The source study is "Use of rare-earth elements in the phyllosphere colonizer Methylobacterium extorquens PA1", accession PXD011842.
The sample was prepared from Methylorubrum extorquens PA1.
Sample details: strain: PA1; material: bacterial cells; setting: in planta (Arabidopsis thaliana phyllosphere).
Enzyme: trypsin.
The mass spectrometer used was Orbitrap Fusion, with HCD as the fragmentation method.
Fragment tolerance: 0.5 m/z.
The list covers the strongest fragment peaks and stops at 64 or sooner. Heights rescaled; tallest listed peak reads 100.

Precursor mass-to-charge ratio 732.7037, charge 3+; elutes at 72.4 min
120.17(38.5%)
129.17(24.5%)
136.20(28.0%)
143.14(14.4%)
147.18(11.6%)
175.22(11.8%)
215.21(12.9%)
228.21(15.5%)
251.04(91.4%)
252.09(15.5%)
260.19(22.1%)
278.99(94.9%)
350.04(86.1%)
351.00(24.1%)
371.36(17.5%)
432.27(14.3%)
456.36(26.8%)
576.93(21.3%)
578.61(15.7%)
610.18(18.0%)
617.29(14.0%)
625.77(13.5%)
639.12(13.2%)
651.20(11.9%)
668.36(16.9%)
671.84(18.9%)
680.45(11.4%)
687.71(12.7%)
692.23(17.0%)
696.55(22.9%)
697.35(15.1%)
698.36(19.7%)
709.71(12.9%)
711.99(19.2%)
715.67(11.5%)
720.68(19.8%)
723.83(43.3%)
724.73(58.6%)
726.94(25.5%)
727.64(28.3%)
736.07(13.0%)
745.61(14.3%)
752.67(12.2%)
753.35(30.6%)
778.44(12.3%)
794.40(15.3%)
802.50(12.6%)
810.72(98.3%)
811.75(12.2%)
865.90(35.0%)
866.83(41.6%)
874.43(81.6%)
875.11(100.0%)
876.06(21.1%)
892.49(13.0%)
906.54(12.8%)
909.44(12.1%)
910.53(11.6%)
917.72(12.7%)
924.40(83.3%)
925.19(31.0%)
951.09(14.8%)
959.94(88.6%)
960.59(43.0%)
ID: DYAVQDLGNGRTEFQIELK (confidence 0.99)
Modifications: none; Elemental formula: C96H150N26O33; Calculated monoisotopic mass: 2195.0859 Da; Explained intensity: 45%; Measured neutral mass: 2195.089 Da; Order not fixed by the main ion series: D1-Y2, G8-T12, E13-E17
Fragment ions: y14 2+ at 810.72, b2 at 278.99, a2 at 251.04, y17 2+ or b17-H2O 2+ at 959.94, b3 at 350.04, y16 2+ at 924.40, y15 2+ at 874.43, imm(F) at 120.17, y13 2+ at 753.35, p-H2O 3+ at 726.94, b3 iso1 at 351.00, y12 2+ at 696.55, y2 at 260.19, b6 at 692.23, y7 at 906.54, y1 at 147.18